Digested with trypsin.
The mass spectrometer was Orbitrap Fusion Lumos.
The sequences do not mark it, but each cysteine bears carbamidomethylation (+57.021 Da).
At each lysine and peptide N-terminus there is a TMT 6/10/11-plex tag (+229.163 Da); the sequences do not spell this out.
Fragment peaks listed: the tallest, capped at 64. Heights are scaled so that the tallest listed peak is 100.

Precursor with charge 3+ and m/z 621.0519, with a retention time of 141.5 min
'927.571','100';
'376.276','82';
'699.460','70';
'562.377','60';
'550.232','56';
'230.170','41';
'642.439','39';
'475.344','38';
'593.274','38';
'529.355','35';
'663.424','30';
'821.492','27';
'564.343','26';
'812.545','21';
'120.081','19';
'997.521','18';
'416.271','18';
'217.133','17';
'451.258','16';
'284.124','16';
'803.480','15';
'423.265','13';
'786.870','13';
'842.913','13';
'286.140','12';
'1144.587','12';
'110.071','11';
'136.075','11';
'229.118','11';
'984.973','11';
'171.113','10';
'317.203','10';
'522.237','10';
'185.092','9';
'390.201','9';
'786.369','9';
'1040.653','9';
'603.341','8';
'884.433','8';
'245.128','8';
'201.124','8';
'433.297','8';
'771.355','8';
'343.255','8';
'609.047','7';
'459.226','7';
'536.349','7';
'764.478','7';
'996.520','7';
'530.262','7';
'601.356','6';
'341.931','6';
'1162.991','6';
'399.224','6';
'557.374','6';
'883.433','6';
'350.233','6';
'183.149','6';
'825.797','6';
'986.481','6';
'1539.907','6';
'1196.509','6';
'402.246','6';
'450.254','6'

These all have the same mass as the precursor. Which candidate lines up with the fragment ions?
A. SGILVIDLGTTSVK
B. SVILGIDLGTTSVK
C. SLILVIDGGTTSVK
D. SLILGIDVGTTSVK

Option B: SVILGIDLGTTSVK. Matched b and y ions by option: 11 for A, 14 for B, 9 for C and 9 for D.

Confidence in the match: 99%
Annotated peaks: 376.28 -> y1 | 475.34 -> y2 | 562.38 -> y3 | 663.42 -> y4 | 764.48 -> y5 | 821.49 -> y6 | 317.20 -> b1 | 416.27 -> b2 | 529.36 -> b3 | 642.44 -> b4 | 699.46 -> b5 | 812.55 -> b6 | 927.57 -> b7 | 1040.65 -> b8 | 803.48 -> y6-H2O | 402.25 -> y6-H2O 2+ | 601.36 -> y10-H2O 2+ | 171.11 -> internal LG | 201.12 -> internal ID-CO | 229.12 -> internal ID | 286.14 -> internal GID | 399.22 -> internal LGID | 230.17 -> tag ion